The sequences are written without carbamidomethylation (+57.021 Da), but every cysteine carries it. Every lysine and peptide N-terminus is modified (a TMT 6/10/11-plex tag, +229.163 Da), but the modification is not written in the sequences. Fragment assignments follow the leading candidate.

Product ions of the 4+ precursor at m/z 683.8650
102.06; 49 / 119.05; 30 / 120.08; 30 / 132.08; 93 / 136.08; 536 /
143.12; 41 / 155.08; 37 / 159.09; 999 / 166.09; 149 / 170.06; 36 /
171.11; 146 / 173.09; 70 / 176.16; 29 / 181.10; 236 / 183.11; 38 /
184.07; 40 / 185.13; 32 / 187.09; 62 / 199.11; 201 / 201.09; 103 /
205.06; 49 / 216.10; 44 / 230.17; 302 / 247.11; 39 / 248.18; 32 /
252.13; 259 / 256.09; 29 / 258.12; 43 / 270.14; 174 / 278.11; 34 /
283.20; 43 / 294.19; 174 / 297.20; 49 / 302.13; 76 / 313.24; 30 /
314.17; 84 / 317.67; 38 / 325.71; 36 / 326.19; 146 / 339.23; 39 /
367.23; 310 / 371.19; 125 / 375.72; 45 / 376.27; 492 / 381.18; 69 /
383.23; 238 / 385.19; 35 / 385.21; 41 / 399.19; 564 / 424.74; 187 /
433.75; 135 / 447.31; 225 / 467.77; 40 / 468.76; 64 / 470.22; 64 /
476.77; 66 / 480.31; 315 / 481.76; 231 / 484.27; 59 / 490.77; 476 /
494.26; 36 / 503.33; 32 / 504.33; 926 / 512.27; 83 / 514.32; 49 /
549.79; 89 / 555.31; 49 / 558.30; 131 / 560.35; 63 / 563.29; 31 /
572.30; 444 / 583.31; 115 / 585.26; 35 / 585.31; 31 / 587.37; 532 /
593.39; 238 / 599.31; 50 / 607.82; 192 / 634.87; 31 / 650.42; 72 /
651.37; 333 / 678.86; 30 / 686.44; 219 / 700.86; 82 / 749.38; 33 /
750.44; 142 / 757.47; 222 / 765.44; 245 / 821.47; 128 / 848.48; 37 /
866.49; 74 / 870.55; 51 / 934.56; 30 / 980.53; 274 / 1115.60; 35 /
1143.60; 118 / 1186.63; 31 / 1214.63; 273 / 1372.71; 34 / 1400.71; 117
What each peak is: y1 +K 376.27, y2 +A 447.31, y3 +G 504.33, y4 +M(+15.99) 651.37, y4²⁺ 326.19, y5 +V 750.44, y5²⁺ 375.72, y6 +A 821.47, y7 +I 934.56, b1 +H 367.23, b2 +L 480.31, b3 +L 593.39, b3²⁺ 297.20, b4 +G 650.42, b4²⁺ 325.71, b5 +D 765.44, b5²⁺ 383.23, b6 +T 866.49, b6²⁺ 433.75, b7 +N 980.53, b7²⁺ 490.77, b8 +Y 1143.60, b8²⁺ 572.30, b9 +A 1214.63, b9²⁺ 607.82, b10 +W 1400.71, b10²⁺ 700.86, b11²⁺ +P 749.38, y4-CH4SO 587.37, y4-CH4SO²⁺ 294.19, y4-NH3²⁺ 317.67, y5-CH4SO 686.44, y6-CH4SO 757.47, y7-CH4SO 870.55, b6-H2O 848.48, b6-H2O²⁺ 424.74, b7-H2O²⁺ 481.76, b8-H2O²⁺ 563.29, b9-NH3²⁺ 599.31, a1 339.23, a8 1115.60, a9 1186.63, a10 1372.71, int LG-CO 143.12, int TA-H2O 155.08, int LG 171.11, int TA 173.09, int PT-H2O 181.10, int IA 185.13, int PT 199.11, int AE 201.09, int M(+15.99)G 205.06, int TN 216.10, int VM(+15.99) 247.11, int PTA-H2O 252.13, int AW 258.12, int PTA 270.14, int NY 278.11, int TAE 302.13, int AEI 314.17, int WPT 385.19, int AEIA 385.21, int PTAE 399.19, int PTAEI 512.27, int PTAEIA 583.31, imm(E) 102.06, imm(Y) 136.08, imm(W) 159.09, whole tag 230.17
Putative peptide: HLLGDTNYAWPTAEIAVM(+15.99)GAK
Confidence: 99%
Modifications: oxidation on M18; Elemental formula: C118[13C]8H196N28[15N]2O35S; Precursor error: -3.7 ppm; Share of listed intensity explained: 88%; Cleavages seen: 18 of 20; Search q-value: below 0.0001; Protein match: Propionyl-CoA carboxylase beta chain, mitochondrial (Pccb, Q99MN9); Neutral mass: 2731.431 Da

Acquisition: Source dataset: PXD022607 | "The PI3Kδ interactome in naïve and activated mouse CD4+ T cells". The sample is from Mus musculus. Experimental condition: material: CD4+ T cell blasts; extract: streptavidin affinity purification; mixed: p110δ-AviTag vs control pull-down, unstimulated vs TCR-stimulated. Enzymatic digestion was performed using trypsin. Spectra from Q Exactive Plus, fragmentation method HCD.